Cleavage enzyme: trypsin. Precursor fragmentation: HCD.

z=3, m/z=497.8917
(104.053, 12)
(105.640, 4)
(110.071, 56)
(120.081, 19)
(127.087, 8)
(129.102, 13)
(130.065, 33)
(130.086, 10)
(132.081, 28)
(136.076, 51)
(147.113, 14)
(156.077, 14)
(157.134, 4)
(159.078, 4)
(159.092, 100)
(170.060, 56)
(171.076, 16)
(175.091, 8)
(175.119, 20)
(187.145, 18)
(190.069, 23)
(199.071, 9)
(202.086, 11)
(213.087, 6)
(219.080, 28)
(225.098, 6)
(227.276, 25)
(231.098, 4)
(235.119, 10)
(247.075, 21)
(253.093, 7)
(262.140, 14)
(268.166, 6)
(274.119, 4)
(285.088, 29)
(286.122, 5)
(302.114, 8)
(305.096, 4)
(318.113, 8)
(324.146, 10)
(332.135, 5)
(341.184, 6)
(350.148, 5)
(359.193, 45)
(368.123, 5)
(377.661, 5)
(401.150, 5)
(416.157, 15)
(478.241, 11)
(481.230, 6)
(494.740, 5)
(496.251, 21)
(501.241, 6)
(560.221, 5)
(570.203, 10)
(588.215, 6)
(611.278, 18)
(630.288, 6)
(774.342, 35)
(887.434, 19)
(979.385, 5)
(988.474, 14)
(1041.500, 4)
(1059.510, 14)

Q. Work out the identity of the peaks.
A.
* 104.05 = M immonium
* 110.07 = H immonium
* 129.10 = y1-H2O
* 130.09 = y1-NH3
* 136.08 = Y immonium
* 147.11 = y1
* 159.09 = W immonium
* 213.09 = int(PD)
* 219.08 = int(DM-CO)
* 225.10 = int(DH-CO)
* 235.12 = int(HP)
* 247.08 = int(DM)
* 253.09 = int(DH)
* 262.14 = y2
* 274.12 = a2
* 302.11 = b2
* 318.11 = int(DMA)
* 341.18 = y3-H2O
* 350.15 = int(DHP)
* 359.19 = y3
* 416.16 = int(YDH)
* 478.24 = y4-H2O
* 494.74 = y8^2
* 496.25 = y4
* 611.28 = y5
* 774.34 = y6
* 887.43 = y7
* 988.47 = y8
* 1041.50 = y9-H2O
* 1059.51 = y9

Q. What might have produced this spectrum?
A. WDMATLYDHPDK
Certainty: confident, 99%

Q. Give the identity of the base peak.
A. The signal at m/z 159.092 corresponds to W immonium, namely the immonium ion of tryptophan.

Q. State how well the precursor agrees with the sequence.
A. The deviation from the calculated m/z of 497.8906 is +2.2 ppm.